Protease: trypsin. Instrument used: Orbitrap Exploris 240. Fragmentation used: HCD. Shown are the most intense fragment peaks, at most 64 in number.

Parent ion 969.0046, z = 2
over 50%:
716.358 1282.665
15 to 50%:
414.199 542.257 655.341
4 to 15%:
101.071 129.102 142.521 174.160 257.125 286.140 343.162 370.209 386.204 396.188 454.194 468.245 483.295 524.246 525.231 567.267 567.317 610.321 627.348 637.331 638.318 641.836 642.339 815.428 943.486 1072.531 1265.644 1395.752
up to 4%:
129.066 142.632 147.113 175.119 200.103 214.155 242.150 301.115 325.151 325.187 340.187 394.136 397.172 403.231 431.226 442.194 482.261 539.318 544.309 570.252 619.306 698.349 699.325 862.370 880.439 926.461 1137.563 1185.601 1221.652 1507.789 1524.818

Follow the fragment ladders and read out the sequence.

Precursor m/z 969.0046, charge 2+, neutral mass 1935.995 Da.

Beginning at water plus a proton (19.018), read the y ions from the C-terminus:
y1 147.113: +128.095 = K
y3 403.231: +256.118 = possibly Q + Q
y5 619.306: +216.075 = a gap consistent with C + L/I, or D + T, or E + S
y6 716.358: +97.052 = P
y7 815.428: +99.070 = V
y8 943.486: +128.058 = Q
y9 1072.531: +129.045 = E
y11 1282.665: +210.134 = a gap consistent with L/I + P
y12 1395.752: +113.087 = L/I
Step from the final y ion to the whole peptide (MH+): 541.25 = an unread stretch

Here is the b series, read from the N-terminus and starting from a proton (1.007):
b? 286.140: +285.133 = a gap consistent with E + R, or V + W
b? 343.162: +57.022 = G
b? 414.199: +71.037 = A
b? 542.257: +128.058 = Q
b? 655.341: +113.084 = L/I
b? 1221.652: +566.311 = an unread stretch

Combined: (285.133 Da)GAQL(210.134 Da)EQVP(216.075 Da)(256.118 Da)K. These steps give only the mass of each gap. L stands for leucine or isoleucine, which have the same mass.

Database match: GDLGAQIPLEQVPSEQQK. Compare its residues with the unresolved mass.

The gap of 285.133 is GDL, calculated 285.132.
The gap of 210.134 is PL, calculated 210.137.
The gap of 216.075 is SE, calculated 216.075.
The gap of 256.118 is QQ, calculated 256.117.
Whole peptide: calculated 1935.990 Da, measured 1935.995.

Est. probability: 99%
Fragment matches:
- 101.071: Q immonium
- 129.066: internal-GA
- 129.102: y1-H2O
- 147.113: y1
- 200.103: internal-AQ
- 214.155: internal-QI-CO
- 242.150: internal-QI
- 257.125: internal-QQ
- 286.140: b3
- 325.151: b4-H2O
- 325.187: internal-QVP
- 340.187: internal-PLE
- 343.162: b4
- 370.209: internal-LGAQ
- 386.204: y3-NH3
- 396.188: b5-H2O
- 403.231: y3
- 414.199: b5
- 442.194: internal-PSEQ
- 468.245: internal-PLEQ
- 524.246: b6-H2O
- 525.231: b6-NH3
- 542.257: b6
- 567.317: internal-PLEQV
- 570.252: internal-PSEQQ
- 619.306: y5
- 627.348: a7
- 637.331: b7-H2O
- 638.318: b7-NH3
- 641.836: y11++
- 642.339: y11++ isotope
- 655.341: b7
- 698.349: y6-H2O
- 699.325: y6-NH3
- 716.358: y6
- 815.428: y7
- 926.461: y8-NH3
- 943.486: y8
- 1072.531: y9
- 1221.652: b12
- 1265.644: y11-NH3
- 1282.665: y11
- 1395.752: y12